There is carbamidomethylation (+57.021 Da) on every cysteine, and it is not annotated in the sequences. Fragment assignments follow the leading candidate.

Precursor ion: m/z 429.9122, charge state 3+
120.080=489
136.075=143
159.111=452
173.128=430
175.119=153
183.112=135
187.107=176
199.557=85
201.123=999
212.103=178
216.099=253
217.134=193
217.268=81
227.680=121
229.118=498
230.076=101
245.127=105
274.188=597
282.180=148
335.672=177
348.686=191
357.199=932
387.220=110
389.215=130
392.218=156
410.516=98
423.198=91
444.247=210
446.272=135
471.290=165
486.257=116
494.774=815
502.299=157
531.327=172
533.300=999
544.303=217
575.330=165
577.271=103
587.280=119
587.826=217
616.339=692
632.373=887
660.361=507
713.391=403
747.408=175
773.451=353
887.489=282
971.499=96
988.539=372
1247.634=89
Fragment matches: {"y1+ +R": 175.119, "y4+ +DLK": 531.327, "y5+ +E": 660.361, "y6+ +L": 773.451, "y7+ +N": 887.489, "y7++": 444.247, "y8+ +T": 988.539, "y8++": 494.774, "y9++ +V": 544.303, "y10++ +S": 587.826, "y10+++": 392.218, "b2+ +LS": 201.123, "y8-NH3+": 971.499, "y8-NH3++": 486.257, "b2-H2O+": 183.112, "b3-H2O+": 282.180, "a2+": 173.128}
Proposed peptides:
1) LSVTNLEDLKR (very strong)
PTMs: none
Molecular formula: C55H98N16O19
Cleavages seen: 8 of 10
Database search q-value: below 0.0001
Source protein: Diacylglycerol lipase-beta (DAGLB, Q8NCG7)
Organism: Homo sapiens
Precursor neutral mass: 1286.715 Da
Residues the ladder does not order: D8-K10

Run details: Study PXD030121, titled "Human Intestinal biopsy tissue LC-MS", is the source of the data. Biological source: Homo sapiens. Sample conditions: material: colon biopsy tissue; clinical group: severe ulcerative colitis; treatment: none (no infliximab history). The peptides result from digestion with trypsin. For these measurements the instrument was Orbitrap Exploris 480 and fragmentation was done by HCD.